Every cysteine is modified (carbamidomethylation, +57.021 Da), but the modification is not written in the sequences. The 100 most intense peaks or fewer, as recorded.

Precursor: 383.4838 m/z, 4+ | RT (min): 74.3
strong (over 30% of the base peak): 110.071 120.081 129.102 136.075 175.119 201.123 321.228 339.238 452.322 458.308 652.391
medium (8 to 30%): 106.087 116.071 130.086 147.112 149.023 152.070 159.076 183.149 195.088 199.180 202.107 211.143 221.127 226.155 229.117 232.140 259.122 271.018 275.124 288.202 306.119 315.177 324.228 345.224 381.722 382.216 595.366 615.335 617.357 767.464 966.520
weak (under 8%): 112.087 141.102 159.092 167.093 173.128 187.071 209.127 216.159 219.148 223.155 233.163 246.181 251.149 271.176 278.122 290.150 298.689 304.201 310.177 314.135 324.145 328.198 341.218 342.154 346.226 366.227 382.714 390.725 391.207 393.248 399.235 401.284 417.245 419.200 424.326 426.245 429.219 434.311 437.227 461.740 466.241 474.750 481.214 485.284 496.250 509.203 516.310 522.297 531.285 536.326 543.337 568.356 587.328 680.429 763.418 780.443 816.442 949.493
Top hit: KPIIIDAQGHLLGR - 99%
Modified residues: none
Formula: C69H119N21O18
Theoretical neutral mass: 1529.9042 Da
Precursor mass error: +1.2 ppm
Explained intensity: 51%
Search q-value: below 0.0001
Protein match: Large ribosomal subunit protein uL13 (G4VQW2)
Residues: 6-19
Organism: Schistosoma mansoni
Observed mass: 1529.906 Da
Stretches of unproven order: K1-P2, I5-D6
Peak annotations:
immonium H 110.071
immonium R-NH3 112.087
int DA-CO 159.076
int GH-CO 167.093
y_1 175.119
int PI-CO 183.149
int DA 187.071
int GH 195.088
int ID-CO 201.123
b_2-NH3 209.127
int PI 211.143
int HL-CO 223.155
b_2 226.155
int ID 229.117
y_2 232.140
int HL 251.149
b_3-H2O 321.228
int PII 324.228
y_3-NH3 328.198
b_3 339.238
y_3 345.224
y_3 isotope 346.226
y_7 2+ 390.725
a_4 424.326
y_8 2+ 426.245
b_4-H2O 434.311
b_4 452.322
y_4 458.308
y_9-H2O 2+ 474.750
y_5 595.366
y_6 652.391
b_6 680.429
y_7-NH3 763.418
y_7 780.443

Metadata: Sample from Schistosoma mansoni. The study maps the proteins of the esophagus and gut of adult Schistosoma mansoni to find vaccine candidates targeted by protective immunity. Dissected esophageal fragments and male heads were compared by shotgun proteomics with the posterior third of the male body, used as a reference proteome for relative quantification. Conditions of this sample: material: male posterior third (back end); time: adult, 45 days after mouse infection; sex: male. Protein cleavage by trypsin.